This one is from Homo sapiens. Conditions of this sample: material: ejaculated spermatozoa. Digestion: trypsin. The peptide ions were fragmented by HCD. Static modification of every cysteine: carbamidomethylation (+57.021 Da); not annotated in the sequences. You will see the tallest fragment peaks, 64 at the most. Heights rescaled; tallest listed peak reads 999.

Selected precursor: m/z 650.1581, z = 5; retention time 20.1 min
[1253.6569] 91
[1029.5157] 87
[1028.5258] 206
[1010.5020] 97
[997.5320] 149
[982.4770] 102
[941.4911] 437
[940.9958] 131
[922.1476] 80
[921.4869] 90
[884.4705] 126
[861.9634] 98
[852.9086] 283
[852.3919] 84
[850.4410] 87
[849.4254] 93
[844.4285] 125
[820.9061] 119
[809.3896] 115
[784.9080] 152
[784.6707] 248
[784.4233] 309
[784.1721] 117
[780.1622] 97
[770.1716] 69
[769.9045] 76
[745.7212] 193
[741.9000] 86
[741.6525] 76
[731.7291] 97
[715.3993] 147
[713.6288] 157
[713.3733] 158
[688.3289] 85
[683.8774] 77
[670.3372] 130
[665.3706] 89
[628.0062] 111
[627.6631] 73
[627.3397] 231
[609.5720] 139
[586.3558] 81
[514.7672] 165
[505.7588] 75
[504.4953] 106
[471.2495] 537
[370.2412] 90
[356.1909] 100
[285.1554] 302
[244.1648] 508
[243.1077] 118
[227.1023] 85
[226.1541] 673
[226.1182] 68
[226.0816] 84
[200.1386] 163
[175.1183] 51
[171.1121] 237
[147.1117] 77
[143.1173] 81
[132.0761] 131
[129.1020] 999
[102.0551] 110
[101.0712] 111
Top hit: LGNIAKTSVKPSQPKESDIPKSPEETIQPK
Match confidence: near certain, 99%
Calculated mass: 3245.7507 Da
Precursor mass error: +1.0 ppm
Bonds covered: 17 of 29
Protein: Thioredoxin domain-containing protein 2 (TXNDC2, Q86VQ3)
Position in protein: 221-250
Taxon: Homo sapiens
Measured neutral mass: 3245.754 Da
Order taken from the database: L1-G2, I4-T7, S8-K10, S12-K15, S17-D18, P20-K21, I27-Q28
Explained peaks:
101.07 imm(Q)
102.06 imm(E)
129.10 y1-H2O
143.12 a2
147.11 y1
171.11 b2
200.14 AK internal
226.12 QP internal
226.15 y2-H2O
227.10 PE internal
244.16 y2
285.16 b3
356.19 GNIA internal
471.25 y8++
505.76 y9-H2O++
514.77 y9++
586.36 y5
627.34 y11++
627.66 b18+++
665.37 b19+++
670.34 PKESDI internal
683.88 y12++
713.37 y19+++
715.40 y6
745.72 y20+++
784.91 y14++
844.43 y7
849.43 y15++
850.44 y23+++
921.49 b26+++
941.00 b18++
941.49 y8
997.53 b19++
1010.50 y9-H2O
1028.53 y9
1253.66 y11